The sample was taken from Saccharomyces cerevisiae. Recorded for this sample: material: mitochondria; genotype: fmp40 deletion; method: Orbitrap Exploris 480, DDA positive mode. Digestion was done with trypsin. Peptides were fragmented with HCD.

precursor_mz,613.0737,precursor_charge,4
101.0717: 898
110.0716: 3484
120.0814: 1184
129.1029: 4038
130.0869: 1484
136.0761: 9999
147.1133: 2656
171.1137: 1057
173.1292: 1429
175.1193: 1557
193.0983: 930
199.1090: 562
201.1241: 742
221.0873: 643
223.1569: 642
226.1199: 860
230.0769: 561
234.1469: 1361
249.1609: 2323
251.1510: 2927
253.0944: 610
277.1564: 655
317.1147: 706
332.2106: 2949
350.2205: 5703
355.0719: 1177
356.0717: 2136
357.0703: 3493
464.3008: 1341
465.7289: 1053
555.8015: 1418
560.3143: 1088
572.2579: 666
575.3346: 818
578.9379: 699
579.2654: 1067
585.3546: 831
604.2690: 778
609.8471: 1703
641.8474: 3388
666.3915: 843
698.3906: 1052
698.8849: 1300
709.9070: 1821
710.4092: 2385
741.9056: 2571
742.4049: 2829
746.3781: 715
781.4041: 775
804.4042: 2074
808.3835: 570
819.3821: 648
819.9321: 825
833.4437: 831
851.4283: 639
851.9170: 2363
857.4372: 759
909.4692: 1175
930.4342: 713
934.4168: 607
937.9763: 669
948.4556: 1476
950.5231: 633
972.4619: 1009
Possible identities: {"HLVPQGN[Deamidated]GYSLYIRPTM[Oxidation]IGTSK": "95%"}
Modified residues: deamidation on N7 and oxidation on M17
Chemical formula: C109H173N29O33S
Calculated monoisotopic mass: 2448.2471 Da
Precursor mass error: +7.6 ppm
Explained intensity: 66%
Protein match: Branched-chain-amino-acid aminotransferase, mitochondrial (BAT1, P38891)
Precursor neutral mass: 2448.266 Da
Stretches of unproven order: H1-L2, P4-Q5, N7-G8, I13-T20
Ions assigned:
101.0717: 898 = imm. Q
110.0716: 3484 = imm. H
120.0814: 1184 = none
129.1029: 4038 = y1-H2O
130.0869: 1484 = y1-NH3
136.0761: 9999 = imm. Y
147.1133: 2656 = y1
171.1137: 1057 = int(IG)
173.1292: 1429 = int(SL-CO)
175.1193: 1557 = none
193.0983: 930 = none
199.1090: 562 = int(PT)
201.1241: 742 = int(SL)
221.0873: 643 = none
223.1569: 642 = a2
226.1199: 860 = int(PQ)
230.0769: 561 = int(GN[Deamidated]G)
234.1469: 1361 = y2
249.1609: 2323 = int(LY-CO)
251.1510: 2927 = b2
253.0944: 610 = none
277.1564: 655 = int(LY)
317.1147: 706 = none
332.2106: 2949 = b3-H2O
350.2205: 5703 = b3
355.0719: 1177 = none
356.0717: 2136 = none
357.0703: 3493 = none
464.3008: 1341 = none
465.7289: 1053 = none
555.8015: 1418 = none
560.3143: 1088 = y10^2
572.2579: 666 = none
575.3346: 818 = b5
578.9379: 699 = none
579.2654: 1067 = none
585.3546: 831 = none
604.2690: 778 = none
609.8471: 1703 = y11-CH4SO^2
641.8474: 3388 = y11^2
666.3915: 843 = y12-CH4SO^2
698.3906: 1052 = y12^2
698.8849: 1300 = none
709.9070: 1821 = y13-CH4SO^2
710.4092: 2385 = y13-CH4SO^2 iso1
741.9056: 2571 = y13^2
742.4049: 2829 = y13^2 iso1
746.3781: 715 = none
781.4041: 775 = none
804.4042: 2074 = b8
808.3835: 570 = none
819.3821: 648 = none
819.9321: 825 = none
833.4437: 831 = none
851.4283: 639 = none
851.9170: 2363 = none
857.4372: 759 = none
909.4692: 1175 = y16^2
930.4342: 713 = none
934.4168: 607 = none
937.9763: 669 = y17^2
948.4556: 1476 = none
950.5231: 633 = none
972.4619: 1009 = none